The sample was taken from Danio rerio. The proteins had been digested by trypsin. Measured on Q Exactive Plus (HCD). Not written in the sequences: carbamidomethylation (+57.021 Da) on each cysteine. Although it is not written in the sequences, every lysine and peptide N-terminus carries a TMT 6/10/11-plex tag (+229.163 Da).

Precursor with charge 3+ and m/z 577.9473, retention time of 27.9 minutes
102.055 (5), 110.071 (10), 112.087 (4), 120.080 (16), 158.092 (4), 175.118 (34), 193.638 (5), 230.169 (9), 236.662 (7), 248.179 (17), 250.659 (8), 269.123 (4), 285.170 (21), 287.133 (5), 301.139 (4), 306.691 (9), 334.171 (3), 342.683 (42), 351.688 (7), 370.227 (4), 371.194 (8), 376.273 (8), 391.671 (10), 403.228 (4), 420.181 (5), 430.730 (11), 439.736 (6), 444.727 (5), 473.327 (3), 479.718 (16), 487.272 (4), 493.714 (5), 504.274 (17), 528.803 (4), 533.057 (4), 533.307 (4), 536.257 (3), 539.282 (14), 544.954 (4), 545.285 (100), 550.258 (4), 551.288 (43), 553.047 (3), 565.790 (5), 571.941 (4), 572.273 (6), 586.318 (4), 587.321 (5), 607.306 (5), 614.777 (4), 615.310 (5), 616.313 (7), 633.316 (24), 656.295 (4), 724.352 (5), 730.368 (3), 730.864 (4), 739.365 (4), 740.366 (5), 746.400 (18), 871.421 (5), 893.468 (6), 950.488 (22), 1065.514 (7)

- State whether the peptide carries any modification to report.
  Yes, the peptide carries phosphorylation on S3.

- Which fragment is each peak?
  Imm-E 102.055 | Imm-R-NH3 112.087 | Imm-F 120.080 | y(1)-NH3 158.092 | y(1) 175.118 | b(1) 2+ 193.638 | cleaved tag 230.169 | b(2) 2+ 250.659 | b(3)-H3PO4 2+ 285.170 | y(2)-NH3 287.133 | b(4)-H3PO4 2+ 342.683 | b(5)-H3PO4 2+ 371.194 | b(4) 2+ 391.671 | y(3) 403.228 | b(5) 2+ 420.181 | b(6)-H3PO4 2+ 444.727 | b(6) 2+ 493.714 | y(4) 504.274 | precursor-H3PO4 3+ 545.285 | b(7) 2+ 550.258 | b(8)-H3PO4 2+ 565.790 | precursor-H2O 3+ 571.941 | precursor-NH3 3+ 572.273 | b(8) 2+ 614.777 | y(5)-H2O 615.310 | b(9)-H3PO4 2+ 616.313 | y(5) 633.316 | b(9)-H2O 2+ 656.295 | b(11)-H3PO4 2+ 730.368 | b(11)-H3PO4 2+ isotope 730.864 | y(6) 746.400 | y(7) 893.468 | y(8) 950.488 | y(9) 1065.514

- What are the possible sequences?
  RNS(+79.97)DGFIETVER
Certainty: 0.99

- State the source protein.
  Nicotinamide phosphoribosyltransferase (nampt2, F1RDZ8), residues 423 to 434.

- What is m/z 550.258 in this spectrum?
  At m/z 550.258 the ion is b(7) 2+, which denotes the first 7 residues (RNSDGFI), charge 2+.

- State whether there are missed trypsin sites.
  1, namely after R1.

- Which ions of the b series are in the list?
  b1, b2, b4, b5, b6, b7 and b8.